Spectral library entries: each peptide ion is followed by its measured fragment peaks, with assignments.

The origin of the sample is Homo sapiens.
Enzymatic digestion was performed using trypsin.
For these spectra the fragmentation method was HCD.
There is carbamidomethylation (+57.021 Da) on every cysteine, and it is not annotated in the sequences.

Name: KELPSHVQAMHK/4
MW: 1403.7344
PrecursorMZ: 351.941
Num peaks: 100
110.072 100 Imm-H
112.076 2
115.087 1
117.103 2
120.081 2
127.087 5
129.066 6
129.102 56 y1-H2O
130.086 17 y1-NH3
136.076 1
138.067 2
139.087 1
141.066 3
141.103 2
145.098 6
147.113 15 y1
155.082 5
156.077 20
157.097 2
166.061 1
169.098 1
170.118 2
173.093 2
175.119 4
179.093 4
185.093 2
186.125 10
197.111 2
197.129 26
200.102 1
207.088 5
209.140 8
211.108 1
213.123 8
215.139 34
221.102 1
222.124 4
225.099 15
225.121 2
228.133 3
231.123 1
235.084 1
237.135 8
240.135 13 b2-H2O
241.118 21 b2-NH3
241.142 2
243.135 2
248.151 7
249.134 1
252.081 2
258.144 7 b2
266.161 27 y2-H2O
267.137 1
269.106 15
284.009 6
284.172 17 y2
287.116 2
295.013 1
299.172 4 internal VQA
304.141 5 internal PSH-H2O
308.987 2
322.150 6 internal PSH
324.169 5 internal SHV
336.192 2
340.144 4 internal AMH
347.183 2
354.202 19 b3-NH3
371.230 11 b3
393.225 2
415.213 7 y3
421.218 4 internal PSHV
423.180 2
436.229 2 internal HVQA
445.065 1
451.175 2
469.188 2
486.253 11 y4
488.249 2
490.289 15
520.279 2
523.267 2
539.285 1
549.280 2 internal PSHVQ
555.323 1 b5
567.270 3
578.291 2
579.271 2
584.304 1
596.298 5
597.287 9 y5-NH3
614.310 6 y5
620.320 2 internal PSHVQA
663.345 1
675.343 4 b6-NH3
692.372 2 b6
713.375 11 y6
715.404 3
751.359 5
1171.991 2
1249.692 1
Assignment confidence: 0.99

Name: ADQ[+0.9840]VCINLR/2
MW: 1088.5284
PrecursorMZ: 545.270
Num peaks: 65
183.112 5
187.055 1
187.071 30 b2
197.128 5
199.107 1
200.139 1
201.123 6 internal Q[+0.9840]V-CO
204.134 2
215.139 11
217.082 1 internal DQ[+0.9840]-CO
226.119 4
229.119 1 internal Q[+0.9840]V
235.531 1
244.093 1
245.076 8 internal DQ[+0.9840]
246.127 1 internal CI-CO
270.108 2
274.123 1 internal CI
288.119 1 a3
288.202 9 y2
291.164 1
298.101 2 b3-H2O
315.129 7
316.113 27 b3
324.156 2
331.145 2
338.184 3 y5²⁺
343.075 1
344.142 2 internal DQ[+0.9840]V
351.166 2
369.177 6
371.139 5
385.218 1 y3-NH3
387.186 2 a4
387.715 2 y6²⁺
388.163 2 internal CIN
398.044 1
402.245 20 y3
408.224 2
415.183 2 b4
421.630 1
424.728 11
426.231 2
443.235 2
507.295 1
515.329 21 y4
525.305 2
535.772 1
580.934 2
586.354 8
623.336 2
658.331 2 y5-NH3
675.360 100 y5
758.445 1
774.429 40 y6
775.422 11
830.442 2
848.442 5
865.656 1
885.463 5
886.455 2
902.490 3
903.471 18 y7
904.490 2
1018.501 2 y8
Assignment confidence: 0.99

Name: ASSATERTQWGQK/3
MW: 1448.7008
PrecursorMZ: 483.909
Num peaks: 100
101.072 10 Imm-Q
102.056 8 Imm-E
110.072 19
113.071 18
129.066 7
129.103 57 y1-H2O
130.065 6
130.087 33 y1-NH3
131.082 62 a2
136.062 10
136.076 9
141.066 8 b2-H2O
143.081 4
143.118 9
147.077 10 internal SS-CO
147.113 54 y1
157.061 4 internal SS-H2O
157.134 9
159.076 49 b2
159.091 10 Imm-W
166.062 9
175.071 4 internal SS
183.077 5
185.129 5
185.164 4
187.071 5
190.053 12
210.088 8
220.108 7
228.098 18 b3-H2O
237.135 19
240.135 8
244.166 8
251.150 4
257.161 5 y2-H2O
258.144 19 y2-NH3
275.172 5 y2
276.153 5
298.097 9
299.137 5 b4-H2O
315.165 4 y3-NH3
321.177 4
332.194 18 y3
348.165 5
387.188 8
417.229 5
419.226 9
419.541 6
425.215 44
434.211 7
435.225 6
442.549 4
448.223 9
452.245 9 y7²⁺
462.224 5
466.230 46
474.758 5
476.270 12
500.239 6
502.251 9
509.249 4
510.260 12
516.766 10 y8²⁺
518.274 14 y4
545.271 8
545.779 12
558.777 7 y9-NH3²⁺
567.290 51 y9²⁺
573.275 4
576.286 5
593.802 4 y10-H2O²⁺
594.302 7
594.788 4
602.809 41 y10²⁺
615.312 7
621.294 4
629.307 5 y5-NH3
637.318 14 y11-H2O²⁺
646.324 100
651.317 4
663.315 4
671.829 9
680.834 7 y12-H2O²⁺
681.331 9 y12-NH3²⁺
689.840 48 y12²⁺
694.826 4
695.334 5
707.372 7
712.343 5
730.360 5 y6-NH3
747.374 4 y6
774.376 9
804.408 5
820.413 4
833.447 5
960.455 6
1017.479 7
1058.491 4
1145.538 5
1146.544 5
Assignment confidence: 0.99

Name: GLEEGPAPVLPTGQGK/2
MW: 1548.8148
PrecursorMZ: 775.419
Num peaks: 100
101.072 6 Imm-Q
102.055 7 Imm-E
110.669 4
120.081 5
127.087 4 internal GP-CO
129.066 3
129.103 20 y1-H2O
130.087 19 y1-NH3
136.075 5
141.101 4 internal PA-CO
143.118 37 a2
145.097 4
147.113 28 y1
155.081 16 internal GP
169.098 7 internal PA
169.134 6 internal PV-CO
171.113 39 b2
173.093 12
173.129 4
187.108 7 y2-NH3
187.144 3
197.129 4 internal PV
199.072 3
199.108 5 internal PT
200.139 4
201.088 6
204.134 20 y2
212.101 4
213.123 4
215.139 6 internal LE-CO
216.099 3
226.119 7 internal GPA
227.102 7
227.176 4
228.134 4
230.112 4
241.082 11 internal EE-H2O
243.134 4 internal LE
244.166 7
246.181 4
254.150 3
259.093 12 internal EE
263.106 15
272.160 3 a3
283.137 3
298.105 4 internal EEG-H2O
300.155 12 b3
309.158 3
311.170 12
316.116 18 internal EEG
317.218 4
340.184 6
341.182 4
357.177 5
365.220 5 internal PAPV
385.244 4
394.171 5
448.765 28 y9²⁺
458.220 6
484.202 4
486.223 6 b5
504.323 3
505.778 6
523.215 4
529.290 7
532.810 7 y11²⁺
561.316 7 y12²⁺
570.284 4 y6-NH3
587.225 6
587.315 100 y6
594.820 4
633.825 5
634.319 5
636.307 4 b7-H2O
642.382 16
661.804 4
695.401 17
696.418 4
700.402 36 y7
704.366 6
746.268 5
757.379 5
764.342 3
765.383 4
765.880 5
804.419 5
850.448 6
861.479 5
896.523 88 y9
943.955 4
945.496 7 b10-H2O
963.511 4 b10
967.547 4 y10
1007.498 4
1010.541 5
1022.415 5
1064.618 41 y11
1121.637 39 y12
1205.619 4
1250.672 5 y13
Assignment confidence: 0.99